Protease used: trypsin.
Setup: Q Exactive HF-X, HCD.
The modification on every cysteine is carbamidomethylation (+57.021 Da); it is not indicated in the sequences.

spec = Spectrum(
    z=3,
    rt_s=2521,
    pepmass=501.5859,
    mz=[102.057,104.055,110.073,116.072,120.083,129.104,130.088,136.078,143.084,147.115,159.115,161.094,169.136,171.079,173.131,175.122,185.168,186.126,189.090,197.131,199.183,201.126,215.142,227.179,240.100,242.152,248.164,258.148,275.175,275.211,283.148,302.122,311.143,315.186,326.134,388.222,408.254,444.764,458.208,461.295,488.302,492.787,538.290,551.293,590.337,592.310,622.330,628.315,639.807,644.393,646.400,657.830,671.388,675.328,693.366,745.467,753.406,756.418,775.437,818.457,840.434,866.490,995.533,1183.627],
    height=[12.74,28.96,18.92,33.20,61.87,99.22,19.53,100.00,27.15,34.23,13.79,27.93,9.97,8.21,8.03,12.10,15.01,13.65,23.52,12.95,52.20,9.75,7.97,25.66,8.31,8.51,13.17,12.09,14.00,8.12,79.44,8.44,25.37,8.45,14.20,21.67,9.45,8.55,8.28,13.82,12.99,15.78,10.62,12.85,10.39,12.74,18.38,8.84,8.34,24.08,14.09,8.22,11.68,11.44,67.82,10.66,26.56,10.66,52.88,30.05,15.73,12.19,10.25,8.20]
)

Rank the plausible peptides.
#1 STMSTEIYEWKK [very high]

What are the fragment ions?
mz,ion
136.08,Imm-Y
129.10,y1-H2O
147.12,y1
104.06,Imm-M
161.09,a2
753.41,y5
189.09,b2
130.09,y1-NH3
461.30,y3
102.06,Imm-E
592.31,y9++
866.49,y6
590.34,y4
995.53,y7
302.12,b3-H2O
657.83,y10++
171.08,b2-H2O
275.21,y2